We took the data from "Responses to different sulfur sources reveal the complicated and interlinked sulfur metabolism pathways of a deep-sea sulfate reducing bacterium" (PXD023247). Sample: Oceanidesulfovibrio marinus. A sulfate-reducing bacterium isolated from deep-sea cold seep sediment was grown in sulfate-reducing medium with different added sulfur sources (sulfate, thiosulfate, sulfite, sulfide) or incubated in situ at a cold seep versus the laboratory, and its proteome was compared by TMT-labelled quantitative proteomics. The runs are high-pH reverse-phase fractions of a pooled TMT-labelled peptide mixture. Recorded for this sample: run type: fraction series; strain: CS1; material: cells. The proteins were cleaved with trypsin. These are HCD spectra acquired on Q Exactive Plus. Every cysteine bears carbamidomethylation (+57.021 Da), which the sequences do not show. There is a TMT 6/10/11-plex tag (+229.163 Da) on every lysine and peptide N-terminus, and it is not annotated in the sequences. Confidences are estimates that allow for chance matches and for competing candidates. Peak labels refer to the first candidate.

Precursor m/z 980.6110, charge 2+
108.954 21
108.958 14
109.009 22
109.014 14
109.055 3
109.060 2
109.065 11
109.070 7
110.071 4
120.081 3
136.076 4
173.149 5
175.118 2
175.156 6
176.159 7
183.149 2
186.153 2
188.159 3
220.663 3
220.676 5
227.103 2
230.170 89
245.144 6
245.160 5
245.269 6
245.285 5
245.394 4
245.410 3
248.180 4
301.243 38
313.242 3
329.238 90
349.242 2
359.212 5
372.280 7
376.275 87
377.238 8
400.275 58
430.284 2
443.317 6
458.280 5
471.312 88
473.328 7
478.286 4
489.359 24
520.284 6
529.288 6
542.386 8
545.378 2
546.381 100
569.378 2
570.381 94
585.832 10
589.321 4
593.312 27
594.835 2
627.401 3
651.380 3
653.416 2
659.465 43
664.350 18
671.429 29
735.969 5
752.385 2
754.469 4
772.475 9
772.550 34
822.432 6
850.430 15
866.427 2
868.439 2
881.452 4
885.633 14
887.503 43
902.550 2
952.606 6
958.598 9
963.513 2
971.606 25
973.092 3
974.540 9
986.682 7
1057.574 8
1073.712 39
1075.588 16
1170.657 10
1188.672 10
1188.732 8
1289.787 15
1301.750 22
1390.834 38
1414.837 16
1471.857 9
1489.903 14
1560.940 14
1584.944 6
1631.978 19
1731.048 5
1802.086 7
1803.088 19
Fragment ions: 376.28 y(1), 489.36 y(2), 546.38 y(3), 659.47 y(4), 772.55 y(5), 885.63 y(6), 986.68 y(7), 1073.71 y(8), 1188.73 y(9), 1289.79 y(10), 1390.83 y(11), 1489.90 y(12), 1560.94 y(13), 1631.98 y(14), 329.24 b(1), 400.28 b(2), 471.31 b(3), 570.38 b(4), 671.43 b(5), 772.48 b(6), 887.50 b(7), 974.54 b(8), 1075.59 b(9), 1188.67 b(10), 1301.75 b(11), 1414.84 b(12), 1471.86 b(13), 1584.94 b(14), 653.42 b(5)-H2O, 754.47 b(6)-H2O, 1057.57 b(9)-H2O, 1170.66 b(10)-H2O, 301.24 a(1), 372.28 a(2), 443.32 a(3), 542.39 a(4), 971.61 precursor-H2O++, 230.17 whole tag
Match: VAAVTTDSTILLGLK
Assignment confidence: 0.99
Modifications: only the fixed ones
Monoisotopic mass: 1959.2022 Da
Mass error: +2.7 ppm
Explained intensity: 75%
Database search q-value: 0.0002
Organism: Oceanidesulfovibrio marinus
Residues the ladder does not order: none